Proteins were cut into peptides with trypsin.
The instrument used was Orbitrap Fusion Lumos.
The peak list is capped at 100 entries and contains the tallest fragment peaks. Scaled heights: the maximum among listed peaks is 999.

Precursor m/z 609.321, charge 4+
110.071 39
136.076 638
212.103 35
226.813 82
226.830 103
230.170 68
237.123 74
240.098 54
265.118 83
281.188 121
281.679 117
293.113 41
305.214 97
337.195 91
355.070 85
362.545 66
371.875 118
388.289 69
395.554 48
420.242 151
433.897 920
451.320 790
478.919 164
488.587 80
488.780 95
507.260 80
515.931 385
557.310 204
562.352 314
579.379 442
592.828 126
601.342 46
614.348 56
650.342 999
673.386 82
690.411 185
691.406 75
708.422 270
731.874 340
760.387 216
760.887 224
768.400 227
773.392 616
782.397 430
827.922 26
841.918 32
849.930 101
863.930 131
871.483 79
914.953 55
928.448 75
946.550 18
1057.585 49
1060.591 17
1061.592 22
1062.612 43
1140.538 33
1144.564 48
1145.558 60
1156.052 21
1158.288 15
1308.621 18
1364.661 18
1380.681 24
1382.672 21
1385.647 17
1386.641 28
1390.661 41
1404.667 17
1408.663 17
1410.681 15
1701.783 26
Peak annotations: y1 +K[+304.2071] 451.320, y2 +Q 579.379, y3 +E 708.422, y4 +Y 871.483, b1 +[+304.2071]-D 420.242, b6(2+) 488.780, b7(2+) +H 557.310, b7(3+) 371.875, b8(2+) +A 592.828, b8(3+) 395.554, b9(2+) +D 650.342, b9(3+) 433.897, b10(2+) +Y 731.874, b11(2+) +T 782.397, b12(2+) +Y 863.930, b13(2+) +E 928.448, y2-NH3 562.352, y2-NH3(2+) 281.679, y3-H2O 690.411, b11-H2O(2+) 773.392, int(YT-CO) 237.123, int(YT) 265.118, int(YE) 293.113, imm H 110.071, imm Y 136.076, intact tag 305.214
Peptide call: [+304.2071]-DVFRPGHADYTYEQK[+304.2071] - 99%
Calculated monoisotopic mass: 2433.2574 Da
Intensity explained: 70%
Cleavages seen: 10 of 14
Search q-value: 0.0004
Precursor neutral mass: 2433.255 Da